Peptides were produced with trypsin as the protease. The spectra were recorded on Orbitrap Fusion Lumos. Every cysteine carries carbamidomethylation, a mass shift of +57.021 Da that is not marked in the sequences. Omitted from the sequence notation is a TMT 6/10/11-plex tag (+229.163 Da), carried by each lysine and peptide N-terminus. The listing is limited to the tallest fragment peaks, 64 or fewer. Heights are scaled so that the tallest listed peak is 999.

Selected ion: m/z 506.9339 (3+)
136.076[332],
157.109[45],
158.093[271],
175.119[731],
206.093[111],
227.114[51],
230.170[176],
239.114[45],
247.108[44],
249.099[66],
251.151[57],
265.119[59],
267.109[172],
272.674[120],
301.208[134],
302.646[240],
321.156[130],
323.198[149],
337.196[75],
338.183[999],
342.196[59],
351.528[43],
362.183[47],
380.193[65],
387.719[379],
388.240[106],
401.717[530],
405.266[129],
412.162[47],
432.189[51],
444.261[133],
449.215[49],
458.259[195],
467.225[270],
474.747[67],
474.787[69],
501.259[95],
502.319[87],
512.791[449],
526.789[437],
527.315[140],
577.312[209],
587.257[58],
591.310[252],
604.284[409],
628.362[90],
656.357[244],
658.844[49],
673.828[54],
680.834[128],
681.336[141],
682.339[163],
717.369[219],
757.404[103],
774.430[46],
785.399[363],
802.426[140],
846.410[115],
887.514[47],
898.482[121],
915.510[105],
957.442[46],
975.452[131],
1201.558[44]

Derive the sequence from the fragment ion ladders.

The 3+ precursor ion, m/z 506.9339, has neutral mass 1517.780 Da.

The y ladder begins at 19.018 (water plus a proton) and is read from the C-terminus:
y1 175.119: +156.101 = R
y2 338.183: +163.064 = Y
y3 467.225: +129.042 = E
y4 604.284: +137.059 = H
y5 717.369: +113.085 = L/I
y6 846.410: +129.041 = E
y7 975.452: +129.042 = E
From the last y ion up to MH+: 543.34 = residues left unassigned

The b ladder begins at 1.007 (a proton) and is read from the N-terminus:
b1 301.208: +300.201 = A with the terminal +229.16
b2 388.240: +87.032 = S
b 802.426: +414.186 = residues left unassigned
b 915.510: +113.084 = L/I

Given the precursor mass, the b ion at 388.240 and the y ion at 975.452 break bonds that are 156.10 apart: R

The matched peptide is ASREEIHEYR, calculated mass 1517.779 Da. The masses do not tell L from I, so that choice is not read from the ladders.

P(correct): 0.99
Interpreted peaks: 175.119 y1 | 338.183 y2 | 467.225 y3 | 604.284 y4 | 302.646 y4^2 | 717.369 y5 | 846.410 y6 | 975.452 y7 | 301.208 b1 | 388.240 b2 | 272.674 b3^2 | 337.196 b4^2 | 802.426 b5 | 401.717 b5^2 | 915.510 b6 | 458.259 b6^2 | 526.789 b7^2 | 591.310 b8^2 | 157.109 y1-H2O | 158.093 y1-NH3 | 321.156 y2-NH3 | 449.215 y3-H2O | 587.257 y4-NH3 | 957.442 y7-H2O | 1201.558 y9-NH3 | 527.315 b3-NH3 | 656.357 b4-NH3 | 785.399 b5-NH3 | 898.482 b6-NH3 | 774.430 a5 | 887.514 a6 | 501.259 parent-NH3^3 | 239.114 HE-CO internal | 249.099 HE-H2O internal | 251.151 IH internal | 267.109 HE internal | 362.183 EIH-H2O internal | 380.193 EIH internal | 136.076 imm Y | 230.170 tag ion